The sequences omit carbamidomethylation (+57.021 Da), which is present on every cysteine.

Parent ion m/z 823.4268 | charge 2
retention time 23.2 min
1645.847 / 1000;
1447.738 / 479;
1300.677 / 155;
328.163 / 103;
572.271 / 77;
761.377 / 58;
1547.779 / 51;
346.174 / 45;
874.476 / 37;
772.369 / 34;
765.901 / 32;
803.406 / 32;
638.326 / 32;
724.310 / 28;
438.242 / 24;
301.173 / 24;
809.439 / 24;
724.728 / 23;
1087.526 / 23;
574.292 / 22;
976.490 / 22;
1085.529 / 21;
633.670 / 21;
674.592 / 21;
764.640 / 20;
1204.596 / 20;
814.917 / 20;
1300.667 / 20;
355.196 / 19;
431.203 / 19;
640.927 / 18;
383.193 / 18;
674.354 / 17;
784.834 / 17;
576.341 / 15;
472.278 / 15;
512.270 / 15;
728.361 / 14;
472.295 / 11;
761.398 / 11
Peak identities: y4 472.278 | y6 674.354 | y7 761.377 | y8 874.476 | y12 1300.677 | y13 1447.738 | b3 346.174 | b5 572.271 | y3-H2O 355.196 | y14-H2O++ 765.901 | b3-H2O 328.163 | b10-H2O 1085.529 | precursor-NH3++ 814.917 | precursor 1645.847
Best match: PTFPETVISMAVEPK
P(correct): 99%
Close rivals: none
Share of listed intensity explained: 78% | Protein: Elongation factor G (fusA, B2UMU2) | Residues: 424-438 | Species: Akkermansia muciniphila | Measured neutral mass: 1644.839 Da | Cleavage: one end was not made by the enzyme | Order taken from the database: P1-T2, P4-E5, T6-V7, M10-A11, V12-K15

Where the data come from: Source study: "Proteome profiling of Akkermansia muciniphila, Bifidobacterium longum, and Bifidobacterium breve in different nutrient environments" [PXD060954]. The sample derives from Akkermansia muciniphila ATCC BAA-835. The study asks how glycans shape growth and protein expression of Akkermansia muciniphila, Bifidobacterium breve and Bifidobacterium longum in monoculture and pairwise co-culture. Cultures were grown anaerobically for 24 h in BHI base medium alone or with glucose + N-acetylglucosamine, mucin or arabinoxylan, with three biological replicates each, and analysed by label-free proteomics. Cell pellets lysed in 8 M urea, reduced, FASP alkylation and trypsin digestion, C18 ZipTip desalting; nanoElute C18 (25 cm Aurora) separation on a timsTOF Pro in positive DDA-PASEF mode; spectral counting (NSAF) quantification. Experimental condition: strain: ATCC BAA-835; treatment: monoculture; medium: BHI base medium; material: cell pellet; time: 24 h. enzyme=trypsin. Analysis was carried out on timsTOF Pro.